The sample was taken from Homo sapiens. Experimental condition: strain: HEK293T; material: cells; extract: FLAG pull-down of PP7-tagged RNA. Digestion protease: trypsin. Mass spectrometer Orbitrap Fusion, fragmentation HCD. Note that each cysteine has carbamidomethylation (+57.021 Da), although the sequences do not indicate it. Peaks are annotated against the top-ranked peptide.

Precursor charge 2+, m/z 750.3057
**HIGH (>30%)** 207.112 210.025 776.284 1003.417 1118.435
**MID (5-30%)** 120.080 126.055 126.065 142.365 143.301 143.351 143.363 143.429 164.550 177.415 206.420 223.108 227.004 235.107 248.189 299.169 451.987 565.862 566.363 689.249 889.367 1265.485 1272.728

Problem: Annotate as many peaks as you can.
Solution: 299.169 = y2+ +NR[+10.0083] | 689.249 = y5+ +CDD | 776.284 = y6+ +S | 889.367 = y7+ +I | 1003.417 = y8+ +N | 1118.435 = y9+ +D | 235.107 = b2+ +SF | 207.112 = a2+ | 120.080 = Imm-F

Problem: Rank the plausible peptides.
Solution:
  SFFDNISCDDNR[+10.0083]	0.99

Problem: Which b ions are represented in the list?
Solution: b2.